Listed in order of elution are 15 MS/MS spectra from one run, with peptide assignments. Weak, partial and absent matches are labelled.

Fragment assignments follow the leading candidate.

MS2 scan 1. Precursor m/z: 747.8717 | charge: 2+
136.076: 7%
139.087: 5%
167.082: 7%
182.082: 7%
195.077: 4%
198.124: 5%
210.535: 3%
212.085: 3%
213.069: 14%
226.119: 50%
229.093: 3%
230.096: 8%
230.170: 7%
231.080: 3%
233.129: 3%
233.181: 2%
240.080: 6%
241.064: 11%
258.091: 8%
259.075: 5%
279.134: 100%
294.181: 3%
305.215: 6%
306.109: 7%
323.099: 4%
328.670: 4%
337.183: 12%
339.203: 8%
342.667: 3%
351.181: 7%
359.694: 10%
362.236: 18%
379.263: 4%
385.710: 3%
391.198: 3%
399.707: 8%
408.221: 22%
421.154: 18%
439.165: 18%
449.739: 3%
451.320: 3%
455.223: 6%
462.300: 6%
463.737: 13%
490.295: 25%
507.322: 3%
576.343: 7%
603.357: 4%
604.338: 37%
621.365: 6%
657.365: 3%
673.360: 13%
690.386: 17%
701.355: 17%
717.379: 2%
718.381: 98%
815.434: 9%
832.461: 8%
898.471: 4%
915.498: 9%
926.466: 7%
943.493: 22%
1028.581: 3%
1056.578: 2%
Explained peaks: y1 +Y 182.082, y2 +P 279.134, y3 +C(cam) 439.165, b1 +(tmtpro)-G 362.236, b2 +Q 490.295, b3 +N 604.338, b4 +N 718.381, b5 +P 815.434, b6 +Q 943.493, b7 +I 1056.578, y3-H2O 421.154, b4-NH3 701.355, b6-NH3 926.466, a2 462.300, a3 576.343, a4 690.386, a6 915.498, a7 1028.581, internal-PQ-CO 198.124, internal-PQ 226.119, internal-NN 229.093, internal-C(cam)P-CO 230.096, internal-C(cam)P 258.091, internal-PQI 339.203, Y immonium 136.076, intact tag 305.215
Match: (tmtpro)-GQNNPQIC(cam)PY
Match confidence: 99%
PTMs: a TMTpro tag on the N-terminus and carbamidomethylation on C8

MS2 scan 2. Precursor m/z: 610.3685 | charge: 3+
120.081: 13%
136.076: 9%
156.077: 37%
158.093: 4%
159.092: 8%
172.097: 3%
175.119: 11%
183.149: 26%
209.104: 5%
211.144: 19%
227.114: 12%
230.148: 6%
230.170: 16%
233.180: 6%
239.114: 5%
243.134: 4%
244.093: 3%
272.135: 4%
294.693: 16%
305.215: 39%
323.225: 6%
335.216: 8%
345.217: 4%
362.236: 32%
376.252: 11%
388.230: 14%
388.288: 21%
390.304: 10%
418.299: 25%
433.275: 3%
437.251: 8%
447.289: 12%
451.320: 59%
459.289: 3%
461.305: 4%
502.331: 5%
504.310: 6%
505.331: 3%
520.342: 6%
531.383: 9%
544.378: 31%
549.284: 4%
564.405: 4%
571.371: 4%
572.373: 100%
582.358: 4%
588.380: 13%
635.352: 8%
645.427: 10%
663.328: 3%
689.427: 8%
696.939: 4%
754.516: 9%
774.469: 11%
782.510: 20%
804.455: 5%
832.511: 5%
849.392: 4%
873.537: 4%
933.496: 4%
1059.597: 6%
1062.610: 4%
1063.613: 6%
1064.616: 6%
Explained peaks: y1 +K(tmtpro) 451.320, y2 +H 588.380, y2 2+ 294.693, y3 +T 689.427, y3 2+ 345.217, y4 +D 804.455, y5 +E 933.496, b1 +(tmtpro)-G 362.236, b2 +P 459.289, b3 +L 572.373, b5 +PI 782.510, a3 544.378, a5 754.516, intact tag 305.215
Match: (tmtpro)-GPLPIIEDTHK(tmtpro) as its M+1 isotope
Match confidence: 99%
PTMs: a TMTpro tag on the N-terminus and a TMTpro tag on K11

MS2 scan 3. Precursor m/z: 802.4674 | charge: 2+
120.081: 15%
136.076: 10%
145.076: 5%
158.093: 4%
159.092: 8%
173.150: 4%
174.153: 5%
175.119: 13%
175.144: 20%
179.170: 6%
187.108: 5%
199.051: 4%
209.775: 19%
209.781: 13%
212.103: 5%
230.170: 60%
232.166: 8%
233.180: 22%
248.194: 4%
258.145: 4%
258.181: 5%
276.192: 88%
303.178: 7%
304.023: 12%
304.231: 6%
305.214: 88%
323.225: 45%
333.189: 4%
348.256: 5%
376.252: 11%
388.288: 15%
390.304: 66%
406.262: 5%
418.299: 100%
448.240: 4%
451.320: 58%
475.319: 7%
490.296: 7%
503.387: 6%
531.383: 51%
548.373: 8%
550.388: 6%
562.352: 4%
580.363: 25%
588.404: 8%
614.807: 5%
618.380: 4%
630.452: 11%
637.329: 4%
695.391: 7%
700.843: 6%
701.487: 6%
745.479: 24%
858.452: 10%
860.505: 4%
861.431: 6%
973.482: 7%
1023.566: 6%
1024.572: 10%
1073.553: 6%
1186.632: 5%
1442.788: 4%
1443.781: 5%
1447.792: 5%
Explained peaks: y1 +K(tmtpro) 451.320, y2 +E 580.363, y3 +D 695.391, y4 +Y 858.452, y5 +D 973.482, b1 +(tmtpro)-I 418.299, b2 +L 531.383, b3 +V 630.452, b4 +D 745.479, b6 +YD 1023.566, y2-H2O 562.352, a1 390.304, a2 503.387, Y immonium 136.076, intact tag 305.214, b6 isotope 1024.572
Match: (tmtpro)-ILVDYDEK(tmtpro) as its M+1 isotope
Match confidence: 99%
PTMs: a TMTpro tag on the N-terminus and a TMTpro tag on K8

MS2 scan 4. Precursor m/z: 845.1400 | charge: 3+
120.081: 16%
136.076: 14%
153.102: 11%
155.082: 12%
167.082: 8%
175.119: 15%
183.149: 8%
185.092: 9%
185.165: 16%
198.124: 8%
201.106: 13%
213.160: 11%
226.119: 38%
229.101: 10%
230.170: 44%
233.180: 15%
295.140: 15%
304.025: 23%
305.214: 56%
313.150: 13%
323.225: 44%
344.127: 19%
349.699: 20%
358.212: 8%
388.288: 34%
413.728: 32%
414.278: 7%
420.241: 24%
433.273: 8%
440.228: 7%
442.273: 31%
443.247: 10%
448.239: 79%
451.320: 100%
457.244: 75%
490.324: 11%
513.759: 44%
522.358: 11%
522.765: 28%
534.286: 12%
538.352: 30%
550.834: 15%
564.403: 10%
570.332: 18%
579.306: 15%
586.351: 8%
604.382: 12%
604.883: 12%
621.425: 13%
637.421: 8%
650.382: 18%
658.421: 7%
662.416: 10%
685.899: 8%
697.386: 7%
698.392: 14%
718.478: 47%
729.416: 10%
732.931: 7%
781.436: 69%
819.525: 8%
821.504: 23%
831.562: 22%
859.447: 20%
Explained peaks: y1 +K(tmtpro) 451.320, y2 +I 564.403, y3 +G 621.425, y4 +P 718.478, y5 +T 819.525, y16 3+ 697.386, b1 +(tmtpro)-H 442.273, b2 +Q 570.332, b3 +Q 698.392, b3 2+ 349.699, b4 2+ +Q 413.728, b5 2+ +S 457.244, b6 2+ +M 522.765, b7 2+ +L 579.306, b5-H2O 2+ 448.239, b6-H2O 2+ 513.759, a1 414.278, internal-PMD 344.127, intact tag 305.214
Match: (tmtpro)-HQQQSMLLVPMDTPGIK(tmtpro) as its M+2 isotope
Match confidence: 99%
PTMs: a TMTpro tag on the N-terminus and a TMTpro tag on K17

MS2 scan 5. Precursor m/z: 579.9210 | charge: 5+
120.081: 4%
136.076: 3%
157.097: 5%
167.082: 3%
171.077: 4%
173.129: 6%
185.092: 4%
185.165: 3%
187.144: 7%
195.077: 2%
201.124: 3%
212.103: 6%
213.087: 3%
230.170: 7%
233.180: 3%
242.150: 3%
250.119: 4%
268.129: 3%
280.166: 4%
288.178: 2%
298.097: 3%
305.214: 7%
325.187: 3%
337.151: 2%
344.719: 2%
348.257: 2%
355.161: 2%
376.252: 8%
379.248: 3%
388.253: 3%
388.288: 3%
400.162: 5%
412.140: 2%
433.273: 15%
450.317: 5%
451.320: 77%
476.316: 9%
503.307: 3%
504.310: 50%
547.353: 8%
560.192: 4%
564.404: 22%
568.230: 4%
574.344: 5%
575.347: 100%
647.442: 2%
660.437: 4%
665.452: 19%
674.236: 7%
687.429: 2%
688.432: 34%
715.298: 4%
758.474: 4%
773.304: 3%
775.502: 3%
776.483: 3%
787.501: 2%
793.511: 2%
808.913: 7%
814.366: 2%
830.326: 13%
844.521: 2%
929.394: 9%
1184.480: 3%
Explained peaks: y1 +K(tmtpro) 451.320, y2 +I 564.404, y3 +T 665.452, y4 +Q 793.511, b1 +(tmtpro)-A 376.252, b2 +G 433.273, b3 +A 504.310, b4 +A 575.347, b5 +I 688.432, b6 +V 787.501, b7 +G 844.521, b13 2+ 808.913, y3-H2O 647.442, y4-H2O 775.502, y4-NH3 776.483, y4-H2O 2+ 388.253, a1 348.257, a3 476.316, a4 547.353, a5 660.437, internal-VG 157.097, internal-PS-H2O 167.082, internal-SL-CO 173.129, internal-PS 185.092, internal-SL 201.124, internal-DP 213.087, internal-LQ 242.150, internal-C(cam)H 298.097, internal-HFD 400.162, internal-NC(cam)H 412.140, internal-C(cam)HFD 560.192, F immonium 120.081, intact tag 305.214
Match: (tmtpro)-AGAAIVGVNC(cam)HFDPSTSLQTIK(tmtpro) as its M+1 isotope
Match confidence: 99%
PTMs: a TMTpro tag on the N-terminus, carbamidomethylation on C10 and a TMTpro tag on K22

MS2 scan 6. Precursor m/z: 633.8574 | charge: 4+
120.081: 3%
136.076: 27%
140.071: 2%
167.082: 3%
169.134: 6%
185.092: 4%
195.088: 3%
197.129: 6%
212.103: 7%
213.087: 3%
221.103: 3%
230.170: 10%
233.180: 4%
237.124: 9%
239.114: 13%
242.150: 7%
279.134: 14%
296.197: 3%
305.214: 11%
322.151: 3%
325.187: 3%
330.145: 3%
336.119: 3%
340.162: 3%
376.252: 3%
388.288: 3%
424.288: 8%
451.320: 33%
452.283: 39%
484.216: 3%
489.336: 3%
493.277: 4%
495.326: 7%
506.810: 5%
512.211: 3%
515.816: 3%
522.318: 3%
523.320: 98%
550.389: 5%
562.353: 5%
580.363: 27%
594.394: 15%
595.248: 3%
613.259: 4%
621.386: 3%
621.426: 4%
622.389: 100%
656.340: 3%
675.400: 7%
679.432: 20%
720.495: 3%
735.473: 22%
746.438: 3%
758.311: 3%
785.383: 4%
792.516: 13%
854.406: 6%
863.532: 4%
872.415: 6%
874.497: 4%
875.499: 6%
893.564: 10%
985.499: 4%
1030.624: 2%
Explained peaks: y1 +K(tmtpro) 451.320, y2 +E 580.363, y3 +V 679.432, y4 +L 792.516, y5 +T 893.564, y6 +H 1030.624, y6 2+ 515.816, b1 +(tmtpro)-F 452.283, b2 +A 523.320, b3 +V 622.389, b4 +L 735.473, b5 +Q 863.532, y2-H2O 562.353, y6-H2O 2+ 506.810, a1 424.288, a2 495.326, a3 594.394, internal-TH-H2O 221.103, internal-TH 239.114, internal-LQ 242.150, internal-TTH-H2O 322.151, internal-YGD 336.119, internal-TTH 340.162, F immonium 120.081, Y immonium 136.076, intact tag 305.214
Match: (tmtpro)-FAVLQTYGDTTHTLVEK(tmtpro) as its M+1 isotope
Match confidence: 99%
PTMs: a TMTpro tag on the N-terminus and a TMTpro tag on K17

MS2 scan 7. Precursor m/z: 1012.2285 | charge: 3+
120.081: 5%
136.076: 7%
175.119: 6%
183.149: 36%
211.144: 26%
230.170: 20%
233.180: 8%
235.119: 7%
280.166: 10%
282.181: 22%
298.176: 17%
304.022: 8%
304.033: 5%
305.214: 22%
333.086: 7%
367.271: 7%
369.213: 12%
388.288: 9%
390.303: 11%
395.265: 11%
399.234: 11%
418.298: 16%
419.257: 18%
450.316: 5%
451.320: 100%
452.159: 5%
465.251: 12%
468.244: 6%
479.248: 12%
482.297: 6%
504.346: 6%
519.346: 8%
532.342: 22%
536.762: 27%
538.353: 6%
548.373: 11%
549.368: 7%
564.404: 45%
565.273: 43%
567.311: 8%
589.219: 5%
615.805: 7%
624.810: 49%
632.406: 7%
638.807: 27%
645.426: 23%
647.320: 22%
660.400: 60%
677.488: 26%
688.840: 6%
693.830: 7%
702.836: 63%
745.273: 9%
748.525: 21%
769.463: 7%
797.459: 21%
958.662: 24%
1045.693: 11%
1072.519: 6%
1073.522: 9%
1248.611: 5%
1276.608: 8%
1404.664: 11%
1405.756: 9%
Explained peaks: y1 +K(tmtpro) 451.320, y2 +I 564.404, y3 +L 677.488, y4 +A 748.525, y6 +PL 958.662, y7 +S 1045.693, b1 +(tmtpro)-N 419.257, b2 +L 532.342, b3 +Q 660.400, b4 +H 797.459, b4 2+ 399.234, b5 2+ +C(cam) 479.248, b6 +D 1072.519, b6 2+ 536.762, b7 2+ +G 565.273, b8 +F 1276.608, b8 2+ 638.807, b9 +Q 1404.664, b9 2+ 702.836, b9-H2O 2+ 693.830, a2 504.346, a3 632.406, a4 769.463, a8 1248.611, internal-PI-CO 183.149, internal-PI 211.144, internal-PIS-H2O 280.166, internal-PLA 282.181, internal-PIS 298.176, internal-C(cam)DG 333.086, internal-SPLA 369.213, internal-PLAL 395.265, F immonium 120.081, intact tag 305.214, b6 isotope 1073.522
Match: (tmtpro)-NLQHC(cam)DGFQPISTSVSPLALIK(tmtpro) as its M+1 isotope
Match confidence: 99%
PTMs: a TMTpro tag on the N-terminus, carbamidomethylation on C5 and a TMTpro tag on K22

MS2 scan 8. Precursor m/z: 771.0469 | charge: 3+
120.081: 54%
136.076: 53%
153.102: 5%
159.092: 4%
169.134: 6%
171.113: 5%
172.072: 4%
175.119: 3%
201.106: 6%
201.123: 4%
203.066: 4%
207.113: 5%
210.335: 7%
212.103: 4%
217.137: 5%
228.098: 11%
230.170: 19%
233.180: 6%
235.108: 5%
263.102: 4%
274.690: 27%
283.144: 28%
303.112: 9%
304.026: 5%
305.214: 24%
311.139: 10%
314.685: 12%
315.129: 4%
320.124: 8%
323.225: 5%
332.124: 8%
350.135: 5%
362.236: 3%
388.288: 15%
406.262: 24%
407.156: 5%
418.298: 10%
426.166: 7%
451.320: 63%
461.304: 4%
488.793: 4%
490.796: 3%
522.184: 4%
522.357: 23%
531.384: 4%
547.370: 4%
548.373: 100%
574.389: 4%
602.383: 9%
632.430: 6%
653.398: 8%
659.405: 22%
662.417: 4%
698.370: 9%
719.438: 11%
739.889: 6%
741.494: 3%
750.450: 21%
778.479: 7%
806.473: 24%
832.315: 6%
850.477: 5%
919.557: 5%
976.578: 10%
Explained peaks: y1 +K(tmtpro) 451.320, y2 +P 548.373, y2 2+ 274.690, y3 +N 662.417, y4 +G 719.438, y5 +M 850.477, b2 +YF 311.139, b3 +D 426.166, b7 832.315, a2 283.144, internal-GN 172.072, internal-LS 201.123, internal-DS 203.066, internal-SF-CO 207.113, internal-NP 212.103, internal-SF 235.108, internal-FD 263.102, internal-MGN 303.112, internal-FGD 320.124, internal-FDS-H2O 332.124, internal-FDS 350.135, internal-DSFG 407.156, F immonium 120.081, Y immonium 136.076, intact tag 305.214
Match: YFDSFGDLSSASAIMGNPK(tmtpro)
Match confidence: 90%
PTMs: a TMTpro tag on K19

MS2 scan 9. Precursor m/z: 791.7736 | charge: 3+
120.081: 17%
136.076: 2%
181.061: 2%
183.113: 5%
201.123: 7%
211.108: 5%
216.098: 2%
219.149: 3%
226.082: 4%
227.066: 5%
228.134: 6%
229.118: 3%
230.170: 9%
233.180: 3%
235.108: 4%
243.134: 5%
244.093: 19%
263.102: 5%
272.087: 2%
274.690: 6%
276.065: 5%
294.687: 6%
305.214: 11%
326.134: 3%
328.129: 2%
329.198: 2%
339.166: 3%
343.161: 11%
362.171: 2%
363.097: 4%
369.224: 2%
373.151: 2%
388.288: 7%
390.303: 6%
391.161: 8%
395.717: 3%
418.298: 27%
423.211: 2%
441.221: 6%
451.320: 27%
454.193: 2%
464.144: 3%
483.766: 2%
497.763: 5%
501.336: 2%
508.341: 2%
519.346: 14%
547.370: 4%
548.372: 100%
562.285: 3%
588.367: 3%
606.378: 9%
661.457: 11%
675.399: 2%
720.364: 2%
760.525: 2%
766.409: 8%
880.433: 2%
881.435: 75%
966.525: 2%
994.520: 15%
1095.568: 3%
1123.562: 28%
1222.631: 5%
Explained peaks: y1 +K(tmtpro) 451.320, y2 +P 548.372, y2 2+ 274.690, y3 +I 661.457, y4 +V 760.525, b1 +(tmtpro)-I 418.298, b2 +T 519.346, b3 +S 606.378, b4 +C(cam) 766.409, b5 +D 881.435, b6 +I 994.520, b7 +E 1123.562, b8 +V 1222.631, b2-H2O 501.336, b3-H2O 588.367, a1 390.303, a6 966.525, a7 1095.568, internal-DI-CO 201.123, internal-QD-CO 216.098, internal-VQ 228.134, internal-DI 229.118, internal-DF-CO 235.108, internal-IE 243.134, internal-QD 244.093, internal-DF 263.102, internal-C(cam)D 276.065, internal-VQD 343.161, internal-DFV 362.171, internal-SC(cam)D 363.097, internal-QDF 391.161, internal-TSC(cam)D 464.144, F immonium 120.081, intact tag 305.214
Match: (tmtpro)-ITSC(cam)DIEVQDFVIPK(tmtpro) as its M+1 isotope
Match confidence: 99%
PTMs: a TMTpro tag on the N-terminus, carbamidomethylation on C4 and a TMTpro tag on K15

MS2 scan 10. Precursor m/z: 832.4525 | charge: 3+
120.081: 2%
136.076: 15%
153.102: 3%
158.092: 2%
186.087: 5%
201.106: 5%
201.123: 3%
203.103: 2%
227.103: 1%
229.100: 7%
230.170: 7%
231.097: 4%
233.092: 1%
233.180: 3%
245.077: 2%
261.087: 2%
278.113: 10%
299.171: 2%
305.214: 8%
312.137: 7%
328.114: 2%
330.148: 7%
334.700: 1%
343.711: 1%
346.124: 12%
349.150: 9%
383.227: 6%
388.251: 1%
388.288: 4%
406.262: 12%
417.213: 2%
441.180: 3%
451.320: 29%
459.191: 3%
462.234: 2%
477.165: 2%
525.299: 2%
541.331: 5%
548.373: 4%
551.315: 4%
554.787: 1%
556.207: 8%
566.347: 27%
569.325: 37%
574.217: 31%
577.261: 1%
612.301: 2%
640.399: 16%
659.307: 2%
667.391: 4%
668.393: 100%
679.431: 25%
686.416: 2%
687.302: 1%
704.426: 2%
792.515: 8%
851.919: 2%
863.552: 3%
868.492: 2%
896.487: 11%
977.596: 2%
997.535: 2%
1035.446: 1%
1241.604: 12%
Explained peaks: y1 +K(tmtpro) 451.320, y2 +D 566.347, y3 +I 679.431, y4 +I 792.515, y5 +A 863.552, y6 +N 977.596, b1 +(tmtpro)-T 406.262, b2 +Y 569.325, b3 +V 668.393, b5 +PM 896.487, b6 +T 997.535, b8 +ED 1241.604, y4-NH3 2+ 388.251, b2-H2O 551.315, a2 541.331, a3 640.399, a5 868.492, internal-NA-CO 158.092, internal-NA 186.087, internal-PM-CO 201.106, internal-TE-CO 203.103, internal-PM 229.100, internal-TE 231.097, internal-ED 245.077, internal-YN 278.113, internal-NAI 299.171, internal-PMT-H2O 312.137, internal-TED-H2O 328.114, internal-PMT 330.148, internal-TED 346.124, internal-YNA 349.150, internal-PMTE 459.191, internal-IYNA 462.234, internal-MTED 477.165, internal-PMTED 574.217, internal-PMTEDI 687.302, Y immonium 136.076, intact tag 305.214
Match: (tmtpro)-TYVPMTEDIYNAIIDK(tmtpro) as its M+1 isotope
Match confidence: 99%
PTMs: a TMTpro tag on the N-terminus and a TMTpro tag on K16

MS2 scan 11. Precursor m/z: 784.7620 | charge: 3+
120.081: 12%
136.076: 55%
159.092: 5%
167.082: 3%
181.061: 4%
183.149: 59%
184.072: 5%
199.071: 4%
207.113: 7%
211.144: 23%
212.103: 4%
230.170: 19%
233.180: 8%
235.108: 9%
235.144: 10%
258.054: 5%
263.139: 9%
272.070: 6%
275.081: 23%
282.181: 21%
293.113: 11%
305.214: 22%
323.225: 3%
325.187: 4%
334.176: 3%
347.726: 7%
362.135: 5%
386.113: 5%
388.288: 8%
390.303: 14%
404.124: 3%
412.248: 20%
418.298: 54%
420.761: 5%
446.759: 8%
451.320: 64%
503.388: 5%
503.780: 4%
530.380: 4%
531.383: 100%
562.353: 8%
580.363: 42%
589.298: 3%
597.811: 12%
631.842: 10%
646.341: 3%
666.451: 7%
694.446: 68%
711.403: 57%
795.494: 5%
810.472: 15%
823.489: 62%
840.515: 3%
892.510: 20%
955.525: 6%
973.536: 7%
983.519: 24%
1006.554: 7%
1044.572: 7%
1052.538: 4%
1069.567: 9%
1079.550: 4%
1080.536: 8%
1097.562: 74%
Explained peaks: y1 +K(tmtpro) 451.320, y2 +E 580.363, y3 +M 711.403, y4 +V 810.472, y5 +Y 973.536, y6 +A 1044.572, b1 +(tmtpro)-L 418.298, b2 +L 531.383, b3 +Y 694.446, b4 +E 823.489, b5 +C(cam) 983.519, b6 +N 1097.562, y2-H2O 562.353, y5-H2O 955.525, b6-H2O 1079.550, b6-NH3 1080.536, a1 390.303, a2 503.388, a3 666.451, a4 795.494, a6 1069.567, internal-PI-CO 183.149, internal-AY-CO 207.113, internal-PI 211.144, internal-NP 212.103, internal-AY 235.108, internal-YV-CO 235.144, internal-YV 263.139, internal-C(cam)N 275.081, internal-PIA 282.181, internal-YE 293.113, internal-NPI 325.187, internal-AYV 334.176, internal-EC(cam)N-H2O 386.113, internal-EC(cam)N 404.124, Y immonium 136.076, intact tag 305.214
Match: (tmtpro)-LLYEC(cam)NPIAYVMEK(tmtpro) as its M+1 isotope
Match confidence: 99%
PTMs: a TMTpro tag on the N-terminus, carbamidomethylation on C5 and a TMTpro tag on K14

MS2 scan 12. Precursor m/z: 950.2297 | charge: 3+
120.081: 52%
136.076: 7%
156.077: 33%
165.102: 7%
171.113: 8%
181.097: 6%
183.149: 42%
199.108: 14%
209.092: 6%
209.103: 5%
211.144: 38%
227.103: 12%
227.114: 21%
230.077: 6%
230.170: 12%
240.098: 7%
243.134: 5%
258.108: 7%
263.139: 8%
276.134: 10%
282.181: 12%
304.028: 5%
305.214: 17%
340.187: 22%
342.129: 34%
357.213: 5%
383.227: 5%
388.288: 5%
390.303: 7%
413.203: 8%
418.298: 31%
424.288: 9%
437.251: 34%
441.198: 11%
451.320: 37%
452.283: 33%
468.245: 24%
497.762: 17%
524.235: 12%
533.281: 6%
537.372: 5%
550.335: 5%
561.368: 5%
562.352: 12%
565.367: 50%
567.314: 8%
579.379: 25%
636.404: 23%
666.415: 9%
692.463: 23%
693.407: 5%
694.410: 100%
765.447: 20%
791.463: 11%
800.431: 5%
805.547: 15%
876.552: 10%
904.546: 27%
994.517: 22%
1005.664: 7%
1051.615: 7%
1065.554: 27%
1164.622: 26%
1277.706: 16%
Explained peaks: y1 +K(tmtpro) 451.320, y2 +Q 579.379, y3 +I 692.463, y4 +L 805.547, y6 +SI 1005.664, b1 +(tmtpro)-I 418.298, b2 +F 565.367, b3 +A 636.404, b4 +E 765.447, b6 +ND 994.517, b7 +A 1065.554, b8 +V 1164.622, b9 +I 1277.706, y2-H2O 561.368, y2-NH3 562.352, a1 390.303, a2 537.372, internal-PLE 340.187, internal-PLEQ 468.245, internal-PLEQV 567.314, F immonium 120.081, intact tag 305.214
Match: (tmtpro)-IFAENDAVIPLEQVSILIQK(tmtpro)
Match confidence: 99%
PTMs: a TMTpro tag on the N-terminus and a TMTpro tag on K20

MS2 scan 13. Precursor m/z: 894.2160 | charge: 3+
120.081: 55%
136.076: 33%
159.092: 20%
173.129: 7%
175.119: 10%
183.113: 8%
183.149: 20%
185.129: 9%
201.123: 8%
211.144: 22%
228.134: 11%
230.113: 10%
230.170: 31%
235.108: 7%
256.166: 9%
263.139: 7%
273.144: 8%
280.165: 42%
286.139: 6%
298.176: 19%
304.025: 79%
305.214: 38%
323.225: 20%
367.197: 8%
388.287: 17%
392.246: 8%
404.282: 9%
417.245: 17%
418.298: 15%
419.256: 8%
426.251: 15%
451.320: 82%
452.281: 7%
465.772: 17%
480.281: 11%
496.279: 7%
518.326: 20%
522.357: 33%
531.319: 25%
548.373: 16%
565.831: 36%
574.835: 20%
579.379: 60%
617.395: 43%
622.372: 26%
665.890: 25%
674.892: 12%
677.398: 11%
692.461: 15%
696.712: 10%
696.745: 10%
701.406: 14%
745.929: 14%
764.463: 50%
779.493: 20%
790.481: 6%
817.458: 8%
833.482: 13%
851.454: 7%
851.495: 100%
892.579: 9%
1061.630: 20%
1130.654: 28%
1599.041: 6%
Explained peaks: y1 +K(tmtpro) 451.320, y2 +A 522.357, y3 +G 579.379, y4 +L 692.461, y5 +S 779.493, y6 +L 892.579, b1 +(tmtpro)-N 419.256, b2 +V 518.326, b3 +V 617.395, b4 +F 764.463, b5 +S 851.495, b7 +PL 1061.630, b5-H2O 833.482, b8-H2O 1130.654, internal-LS-CO 173.129, internal-LS-H2O 183.113, internal-PL-CO 183.149, internal-AL 185.129, internal-LS 201.123, internal-PL 211.144, internal-SAA 230.113, internal-FS 235.108, internal-AAL 256.166, internal-SPL-H2O 280.165, internal-SPL 298.176, F immonium 120.081, intact tag 305.214
Match: (tmtpro)-NVVFSPLSISAALAILSLGAK(tmtpro) as its M+1 isotope
Match confidence: 99%
PTMs: a TMTpro tag on the N-terminus and a TMTpro tag on K21

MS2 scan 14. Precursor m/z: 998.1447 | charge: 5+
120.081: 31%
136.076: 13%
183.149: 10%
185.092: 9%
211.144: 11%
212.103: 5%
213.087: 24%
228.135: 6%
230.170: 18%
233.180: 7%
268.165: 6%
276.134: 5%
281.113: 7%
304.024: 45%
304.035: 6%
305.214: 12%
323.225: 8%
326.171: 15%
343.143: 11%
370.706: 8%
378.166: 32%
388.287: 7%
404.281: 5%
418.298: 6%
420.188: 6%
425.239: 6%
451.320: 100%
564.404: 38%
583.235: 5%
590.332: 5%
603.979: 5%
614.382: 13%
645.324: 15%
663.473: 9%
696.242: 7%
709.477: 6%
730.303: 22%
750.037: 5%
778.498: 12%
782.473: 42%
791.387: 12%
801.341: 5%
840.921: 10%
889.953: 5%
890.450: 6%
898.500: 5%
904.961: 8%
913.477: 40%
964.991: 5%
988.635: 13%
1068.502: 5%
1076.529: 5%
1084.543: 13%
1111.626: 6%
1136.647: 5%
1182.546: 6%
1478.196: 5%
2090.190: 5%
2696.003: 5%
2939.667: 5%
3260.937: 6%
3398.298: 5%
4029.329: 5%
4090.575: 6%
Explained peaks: y1 +K(tmtpro) 451.320, y2 +I 564.404, y3 +V 663.473, y4 +D 778.498, y6 +PL 988.635, b6 1068.502, b7 +N 1182.546, b10 2+ +PNK(tmtpro) 913.477, b13 2+ +PMN 1084.543, b10-NH3 2+ 904.961, internal-GAV 228.135, internal-FGA 276.134, internal-PLD 326.171, internal-PMN 343.143, internal-FGNT 420.188, internal-PLDV 425.239, F immonium 120.081, Y immonium 136.076, intact tag 305.214
Match: (tmtpro)-NWYQGDNPNK(tmtpro)PMNPLITGVFGAVAGAASVFGNTPLDVIK(tmtpro) as its M+1 isotope
Match confidence: 60%
Alternatives: none of these (prob. 40%)

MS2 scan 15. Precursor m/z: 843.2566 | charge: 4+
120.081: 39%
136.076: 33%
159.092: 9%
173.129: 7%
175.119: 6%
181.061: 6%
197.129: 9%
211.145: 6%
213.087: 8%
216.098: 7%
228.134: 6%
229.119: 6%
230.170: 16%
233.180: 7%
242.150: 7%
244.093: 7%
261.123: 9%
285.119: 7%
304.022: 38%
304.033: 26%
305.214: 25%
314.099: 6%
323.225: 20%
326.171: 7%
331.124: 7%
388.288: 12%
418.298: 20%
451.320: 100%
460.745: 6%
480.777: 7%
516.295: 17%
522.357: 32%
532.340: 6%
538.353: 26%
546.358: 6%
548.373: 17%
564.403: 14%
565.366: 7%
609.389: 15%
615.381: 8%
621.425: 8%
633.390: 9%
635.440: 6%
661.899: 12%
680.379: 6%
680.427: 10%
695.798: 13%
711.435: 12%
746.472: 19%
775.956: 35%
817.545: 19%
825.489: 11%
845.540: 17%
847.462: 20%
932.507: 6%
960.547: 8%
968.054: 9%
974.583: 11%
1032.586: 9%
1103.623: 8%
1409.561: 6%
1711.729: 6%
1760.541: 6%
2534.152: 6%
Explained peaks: y1 +K(tmtpro) 451.320, y2 +A 522.357, y3 +V 621.425, y5 +PV 817.545, b1 +(tmtpro)-L 418.298, b2 +Q 546.358, b3 +S 633.390, b4 +L 746.472, b5 +V 845.540, b6 +E 974.583, b3-H2O 615.381, internal-SQD 331.124, Y immonium 136.076, intact tag 305.214
Match: (tmtpro)-LQSLVESQDLVISLLPYVLHPVVAK(tmtpro) as its M+1 isotope
Match confidence: 90%
PTMs: a TMTpro tag on the N-terminus and a TMTpro tag on K25

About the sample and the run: The sample material stems from Rattus norvegicus. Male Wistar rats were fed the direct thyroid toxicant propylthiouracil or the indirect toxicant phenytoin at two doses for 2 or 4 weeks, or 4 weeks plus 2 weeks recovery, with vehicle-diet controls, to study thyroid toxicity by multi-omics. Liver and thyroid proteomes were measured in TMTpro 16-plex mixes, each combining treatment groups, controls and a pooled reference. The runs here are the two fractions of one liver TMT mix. The sample: strain: Wistar (RjHan:WI), male; material: liver; fraction: 1. Protease: trypsin. Precursors were fragmented using HCD; instrument: Q Exactive HF.